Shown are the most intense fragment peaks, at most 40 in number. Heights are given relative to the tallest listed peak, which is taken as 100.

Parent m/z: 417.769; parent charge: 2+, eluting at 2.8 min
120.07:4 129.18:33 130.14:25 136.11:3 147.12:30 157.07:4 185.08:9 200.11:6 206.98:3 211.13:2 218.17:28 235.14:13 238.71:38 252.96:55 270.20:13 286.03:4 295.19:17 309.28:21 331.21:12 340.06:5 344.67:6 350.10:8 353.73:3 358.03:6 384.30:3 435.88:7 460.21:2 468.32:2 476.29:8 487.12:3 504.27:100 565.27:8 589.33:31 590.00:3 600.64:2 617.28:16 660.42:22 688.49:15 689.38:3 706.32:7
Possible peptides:
1) LRPHLAK [99%]
Mods: none
Molecular formula: C38H67N13O8
Calculated monoisotopic mass: 833.5236 Da
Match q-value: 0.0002
Stretches of unproven order: L1-R2
Matched peaks:
504.27 b4
129.18 y1-H2O
147.12 y1
218.17 y2
660.42 a6
309.28 b5(2+)
617.28 b5
688.49 b6
235.14 y4(2+)
270.20 b2
331.21 y3
565.27 y5
476.29 a4
350.10 b3-NH3
200.11 y2-H2O
689.38 b6+i
468.32 y4

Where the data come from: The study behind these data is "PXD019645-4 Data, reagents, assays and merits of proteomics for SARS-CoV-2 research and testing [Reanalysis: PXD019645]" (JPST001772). Enzyme used for proteolysis: trypsin. The data come from Orbitrap Fusion Lumos. Fragments were measured at unit resolution, so match them within 0.5 m/z.